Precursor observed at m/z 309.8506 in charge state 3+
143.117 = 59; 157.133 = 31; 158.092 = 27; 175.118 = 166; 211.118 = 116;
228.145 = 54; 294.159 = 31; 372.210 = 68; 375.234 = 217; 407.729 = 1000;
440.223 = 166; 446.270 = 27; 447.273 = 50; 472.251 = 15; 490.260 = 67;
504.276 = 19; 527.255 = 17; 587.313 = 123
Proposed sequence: LARPDSLR (confidence 99%)
Chemical formula: C39H70N14O12; Precursor error: +0.2 ppm; Backbone bonds with an ion: 6 of 7; Precursor neutral mass: 926.530 Da
Assigned peaks: 175.118 is y1, 375.234 is y3, 490.260 is y4, 587.313 is y5, 294.159 is y5^2, 372.210 is y6^2, 407.729 is y7^2, 158.092 is y1-NH3, 472.251 is y4-H2O, 157.133 is a2, 228.145 is int. AR, 440.223 is int. ARPD

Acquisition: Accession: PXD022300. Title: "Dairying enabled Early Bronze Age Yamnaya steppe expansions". The sample: organism: Homo sapiens; material: dental calculus (ancient). Protein cleavage by trypsin. The spectra were recorded on Q Exactive HF.